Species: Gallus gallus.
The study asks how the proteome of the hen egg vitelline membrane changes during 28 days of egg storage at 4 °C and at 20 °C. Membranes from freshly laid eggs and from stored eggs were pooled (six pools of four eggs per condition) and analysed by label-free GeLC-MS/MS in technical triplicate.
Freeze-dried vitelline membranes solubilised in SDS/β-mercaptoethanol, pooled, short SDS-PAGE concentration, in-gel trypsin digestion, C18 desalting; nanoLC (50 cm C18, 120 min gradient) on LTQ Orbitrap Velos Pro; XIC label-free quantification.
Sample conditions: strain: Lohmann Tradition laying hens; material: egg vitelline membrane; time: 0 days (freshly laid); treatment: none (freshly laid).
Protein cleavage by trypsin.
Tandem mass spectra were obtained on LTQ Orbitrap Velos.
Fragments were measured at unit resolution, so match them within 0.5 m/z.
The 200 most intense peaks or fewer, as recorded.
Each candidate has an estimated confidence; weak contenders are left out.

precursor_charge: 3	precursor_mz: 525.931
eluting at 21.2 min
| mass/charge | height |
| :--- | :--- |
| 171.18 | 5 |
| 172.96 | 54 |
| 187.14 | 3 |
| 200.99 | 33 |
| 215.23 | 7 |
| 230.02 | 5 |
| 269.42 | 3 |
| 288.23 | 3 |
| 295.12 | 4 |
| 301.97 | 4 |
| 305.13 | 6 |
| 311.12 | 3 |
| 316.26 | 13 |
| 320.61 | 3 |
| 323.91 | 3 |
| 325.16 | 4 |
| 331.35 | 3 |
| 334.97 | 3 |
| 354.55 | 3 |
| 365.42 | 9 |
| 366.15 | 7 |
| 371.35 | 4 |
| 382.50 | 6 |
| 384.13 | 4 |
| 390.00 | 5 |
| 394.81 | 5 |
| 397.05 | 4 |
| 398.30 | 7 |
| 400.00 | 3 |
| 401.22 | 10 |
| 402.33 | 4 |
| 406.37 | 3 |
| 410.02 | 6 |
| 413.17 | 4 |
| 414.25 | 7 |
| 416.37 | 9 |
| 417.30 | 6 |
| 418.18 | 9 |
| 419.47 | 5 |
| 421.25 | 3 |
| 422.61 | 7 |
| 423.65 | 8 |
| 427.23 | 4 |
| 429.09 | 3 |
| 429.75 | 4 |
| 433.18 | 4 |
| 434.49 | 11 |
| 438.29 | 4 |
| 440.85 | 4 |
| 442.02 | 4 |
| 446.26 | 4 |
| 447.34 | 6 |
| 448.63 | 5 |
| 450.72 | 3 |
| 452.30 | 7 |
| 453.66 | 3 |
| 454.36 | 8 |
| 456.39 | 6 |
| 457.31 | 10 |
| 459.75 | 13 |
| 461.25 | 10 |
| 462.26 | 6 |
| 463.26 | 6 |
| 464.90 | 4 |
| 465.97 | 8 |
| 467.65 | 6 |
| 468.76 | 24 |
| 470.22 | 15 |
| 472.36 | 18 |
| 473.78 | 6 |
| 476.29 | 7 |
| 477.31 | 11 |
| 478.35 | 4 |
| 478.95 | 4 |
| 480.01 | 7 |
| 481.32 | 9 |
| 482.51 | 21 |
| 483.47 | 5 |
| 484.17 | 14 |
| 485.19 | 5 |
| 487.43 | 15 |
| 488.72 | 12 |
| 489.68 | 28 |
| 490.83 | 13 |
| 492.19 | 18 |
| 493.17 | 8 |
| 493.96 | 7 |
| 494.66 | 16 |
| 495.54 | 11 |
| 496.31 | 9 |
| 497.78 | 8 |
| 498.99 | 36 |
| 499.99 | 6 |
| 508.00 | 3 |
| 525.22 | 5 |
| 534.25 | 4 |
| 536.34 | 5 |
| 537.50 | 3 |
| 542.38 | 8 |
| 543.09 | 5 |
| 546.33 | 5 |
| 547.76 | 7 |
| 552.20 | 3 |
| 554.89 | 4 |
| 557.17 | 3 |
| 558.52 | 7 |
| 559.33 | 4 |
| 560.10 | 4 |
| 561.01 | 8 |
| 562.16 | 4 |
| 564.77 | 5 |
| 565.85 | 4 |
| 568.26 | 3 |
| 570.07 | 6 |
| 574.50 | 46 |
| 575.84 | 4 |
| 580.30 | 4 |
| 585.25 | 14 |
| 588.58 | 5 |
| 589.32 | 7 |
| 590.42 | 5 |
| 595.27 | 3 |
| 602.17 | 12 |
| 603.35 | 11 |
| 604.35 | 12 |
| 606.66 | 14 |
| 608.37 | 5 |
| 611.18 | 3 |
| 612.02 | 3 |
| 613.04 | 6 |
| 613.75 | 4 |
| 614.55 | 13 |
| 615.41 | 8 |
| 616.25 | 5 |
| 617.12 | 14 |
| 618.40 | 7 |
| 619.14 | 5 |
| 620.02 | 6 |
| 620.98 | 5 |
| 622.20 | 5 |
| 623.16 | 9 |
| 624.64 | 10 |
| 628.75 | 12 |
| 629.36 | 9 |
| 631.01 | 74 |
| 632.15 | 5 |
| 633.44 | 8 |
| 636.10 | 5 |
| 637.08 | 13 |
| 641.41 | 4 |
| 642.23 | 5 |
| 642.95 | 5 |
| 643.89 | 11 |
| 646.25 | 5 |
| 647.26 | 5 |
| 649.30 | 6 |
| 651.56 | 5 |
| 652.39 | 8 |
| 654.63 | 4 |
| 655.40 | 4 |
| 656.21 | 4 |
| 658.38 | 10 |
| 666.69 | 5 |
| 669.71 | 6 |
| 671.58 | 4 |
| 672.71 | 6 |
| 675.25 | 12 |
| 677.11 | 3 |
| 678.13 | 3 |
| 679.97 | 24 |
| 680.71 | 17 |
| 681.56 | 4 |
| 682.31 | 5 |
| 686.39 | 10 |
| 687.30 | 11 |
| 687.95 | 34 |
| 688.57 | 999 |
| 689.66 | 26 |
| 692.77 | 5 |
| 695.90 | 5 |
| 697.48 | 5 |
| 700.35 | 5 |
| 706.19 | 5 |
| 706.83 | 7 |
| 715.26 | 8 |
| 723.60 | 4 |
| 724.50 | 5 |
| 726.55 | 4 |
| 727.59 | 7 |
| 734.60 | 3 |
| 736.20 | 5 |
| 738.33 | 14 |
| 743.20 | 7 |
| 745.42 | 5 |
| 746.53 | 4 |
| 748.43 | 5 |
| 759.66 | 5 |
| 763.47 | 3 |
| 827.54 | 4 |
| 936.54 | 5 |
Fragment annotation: y9 2+ (574.50); y10 2+ +L (631.01); y11 2+ +D (688.57); b2 +TV (200.99); a2 (172.96)
Likeliest peptide: TVDLNNC(+57.02)QEKVQK (probable)
Chemical formula: C64H110N20O24S; Calculated mass: 1574.7723 Da; Bond coverage: 3 of 12; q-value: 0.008; Order taken from the database: T1-V2, N5-K13